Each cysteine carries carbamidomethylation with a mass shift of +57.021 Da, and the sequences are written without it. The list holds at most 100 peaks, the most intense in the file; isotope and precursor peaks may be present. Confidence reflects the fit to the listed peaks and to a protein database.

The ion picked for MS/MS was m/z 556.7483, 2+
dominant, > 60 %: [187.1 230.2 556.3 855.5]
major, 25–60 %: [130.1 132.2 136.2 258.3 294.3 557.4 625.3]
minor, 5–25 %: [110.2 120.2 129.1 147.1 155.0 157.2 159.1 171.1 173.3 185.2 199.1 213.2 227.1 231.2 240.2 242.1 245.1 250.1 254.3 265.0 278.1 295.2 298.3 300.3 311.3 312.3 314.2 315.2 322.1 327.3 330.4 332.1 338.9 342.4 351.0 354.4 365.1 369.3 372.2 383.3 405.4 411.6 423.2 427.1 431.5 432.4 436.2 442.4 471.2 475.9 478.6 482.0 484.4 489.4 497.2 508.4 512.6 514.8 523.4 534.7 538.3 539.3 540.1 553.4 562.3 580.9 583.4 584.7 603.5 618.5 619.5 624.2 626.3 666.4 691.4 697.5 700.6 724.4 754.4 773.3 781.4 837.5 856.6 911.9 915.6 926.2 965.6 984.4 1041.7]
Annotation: y1 +K 147.1; y2 +F 294.3; y3 +E 423.2; y4 +D 538.3; y5 +S 625.3; y6 +E 754.4; y7 +T 855.5; b2 +AW 258.3; y1-H2O 129.1; y1-NH3 130.1; y7-H2O 837.5; b2-H2O 240.2; a2 230.2; imm(F) 120.2; imm(W) 159.1; y5 iso1 626.3; y7 iso1 856.6
Best hit: AWTESDEFK, probability 99%
Formula: C50H69N11O18
Precursor mass error: -0.1 ppm
Intensity explained: 32%
Cleavages seen: 7 of 8
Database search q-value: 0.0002
Protein match: ABM domain-containing protein (DR_0446, Q9RX69)
Residues: 64-72
Taxon: Deinococcus radiodurans

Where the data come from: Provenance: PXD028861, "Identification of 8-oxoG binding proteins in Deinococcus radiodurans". The sample derives from Deinococcus radiodurans R1 = ATCC 13939 = DSM 20539. Lysates were pulled down with biotinylated 8-oxoG or unmodified 24-mer RNA on streptavidin beads and eluted with high salt. The eluate was run briefly into SDS-PAGE and digested with trypsin in-gel. LC-MS/MS on Orbitrap, with Sequest HT spectral counting. The sample: strain: R1 (ATCC 13939); material: whole-cell lysate; genotype: wild type; treatment: 8-oxoG-modified RNA bait; medium: TGY; time: harvested at OD600 0.8; extract: RNA affinity pull-down eluate. Enzyme: trypsin. The peptide ions were fragmented by HCD. Low-resolution MS/MS; allow 0.5 m/z on fragment masses.